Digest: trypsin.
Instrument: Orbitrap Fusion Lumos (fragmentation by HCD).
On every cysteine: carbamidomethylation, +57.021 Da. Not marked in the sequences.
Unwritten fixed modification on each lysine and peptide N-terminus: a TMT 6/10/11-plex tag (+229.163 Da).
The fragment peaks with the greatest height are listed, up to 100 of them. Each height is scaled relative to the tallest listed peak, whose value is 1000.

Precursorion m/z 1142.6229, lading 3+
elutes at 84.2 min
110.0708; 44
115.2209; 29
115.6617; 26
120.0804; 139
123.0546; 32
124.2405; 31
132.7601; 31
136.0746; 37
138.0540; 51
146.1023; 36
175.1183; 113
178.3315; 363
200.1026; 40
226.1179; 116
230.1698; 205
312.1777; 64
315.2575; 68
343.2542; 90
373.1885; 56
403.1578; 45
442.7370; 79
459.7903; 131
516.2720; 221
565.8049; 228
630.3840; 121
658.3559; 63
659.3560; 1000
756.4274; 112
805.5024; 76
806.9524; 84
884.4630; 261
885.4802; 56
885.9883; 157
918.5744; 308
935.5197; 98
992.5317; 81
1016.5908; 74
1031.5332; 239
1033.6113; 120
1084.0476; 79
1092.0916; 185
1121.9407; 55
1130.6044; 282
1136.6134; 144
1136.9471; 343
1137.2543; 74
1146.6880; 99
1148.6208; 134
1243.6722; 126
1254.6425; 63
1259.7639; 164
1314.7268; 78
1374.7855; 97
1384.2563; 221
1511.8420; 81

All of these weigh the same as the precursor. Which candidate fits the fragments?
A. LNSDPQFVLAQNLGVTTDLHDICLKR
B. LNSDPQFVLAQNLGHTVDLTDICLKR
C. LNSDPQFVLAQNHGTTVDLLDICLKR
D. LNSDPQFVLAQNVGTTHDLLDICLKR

Answer: D

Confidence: almost certain, 99%
Fragment ions: 175.1183 -> y(1) | 918.5744 -> y(5) | 459.7903 -> y(5)++ | 1033.6113 -> y(6) | 1146.6880 -> y(7) | 1259.7639 -> y(8) | 630.3840 -> y(8)++ | 1374.7855 -> y(9) | 1511.8420 -> y(10) | 756.4274 -> y(10)++ | 806.9524 -> y(11)++ | 885.9883 -> y(13)++ | 935.5197 -> y(14)++ | 992.5317 -> y(15)++ | 1092.0916 -> y(17)++ | 1148.6208 -> y(18)++ | 1384.2563 -> y(22)++ | 343.2542 -> b(1) | 659.3560 -> b(4) | 884.4630 -> b(6) | 1031.5332 -> b(7) | 1130.6044 -> b(8) | 1243.6722 -> b(9) | 1314.7268 -> b(10) | 1084.0476 -> b(18)++ | 1254.6425 -> b(21)++ | 315.2575 -> a(1) | 1136.6134 -> p-H2O+++ | 1136.9471 -> p-NH3+++ | 200.1026 -> int. AQ | 226.1179 -> int. PQ | 373.1885 -> int. PQF | 110.0708 -> H immonium | 120.0804 -> F immonium | 230.1698 -> cleaved tag